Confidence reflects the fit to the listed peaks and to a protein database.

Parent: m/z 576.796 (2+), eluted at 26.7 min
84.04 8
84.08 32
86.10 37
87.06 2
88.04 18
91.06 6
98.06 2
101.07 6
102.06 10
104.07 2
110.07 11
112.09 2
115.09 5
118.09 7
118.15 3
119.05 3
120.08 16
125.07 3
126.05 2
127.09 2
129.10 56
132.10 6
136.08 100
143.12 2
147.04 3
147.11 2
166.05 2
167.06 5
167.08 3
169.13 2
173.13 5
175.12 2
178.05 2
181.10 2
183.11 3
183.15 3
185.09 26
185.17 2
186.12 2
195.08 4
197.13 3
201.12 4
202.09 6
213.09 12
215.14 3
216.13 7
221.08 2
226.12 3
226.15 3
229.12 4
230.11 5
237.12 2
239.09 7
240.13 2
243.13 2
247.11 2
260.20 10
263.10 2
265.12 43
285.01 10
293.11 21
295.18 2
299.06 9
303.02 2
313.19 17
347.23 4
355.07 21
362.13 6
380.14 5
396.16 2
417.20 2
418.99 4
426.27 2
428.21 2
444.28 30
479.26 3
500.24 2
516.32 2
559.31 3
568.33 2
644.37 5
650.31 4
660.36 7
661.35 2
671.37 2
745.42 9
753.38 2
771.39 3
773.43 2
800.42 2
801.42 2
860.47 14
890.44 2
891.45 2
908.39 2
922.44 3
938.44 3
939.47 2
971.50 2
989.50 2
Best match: YESLTDPSKL
Confidence: high, 99%
Also possible: none found
Mods: none; Elemental formula: C51H81N11O19; Matched intensity: 51%; Stretches of unproven order: Y1-E2
Peak labels: 132.10 y(1), 260.20 y(2), 347.23 y(3), 444.28 y(4), 559.31 y(5), 660.36 y(6), 773.43 y(7), 860.47 y(8), 293.11 b(2), 380.14 b(3), 426.27 y(4)-H2O, 971.50 y(9)-H2O, 362.13 b(3)-H2O, 265.12 a(2), 295.18 internal PSK-H2O, 313.19 internal PSK, 417.20 internal SLTD, 428.21 internal DPSK, 84.04 imm. E-H2O, 84.08 imm. K-NH3, 86.10 imm. L/I, 88.04 imm. D, 102.06 imm. E, 136.08 imm. Y

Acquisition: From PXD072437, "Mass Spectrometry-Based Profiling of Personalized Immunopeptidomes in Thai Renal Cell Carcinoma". Origin (species): Homo sapiens. Recorded for this sample: material: kidney tumour tissue; clinical group: renal cell carcinoma; extract: HLA class I immunopeptides (W6/32 immunoprecipitation); fraction: 2. Protease: none. Acquisition instrument: Q Exactive HF.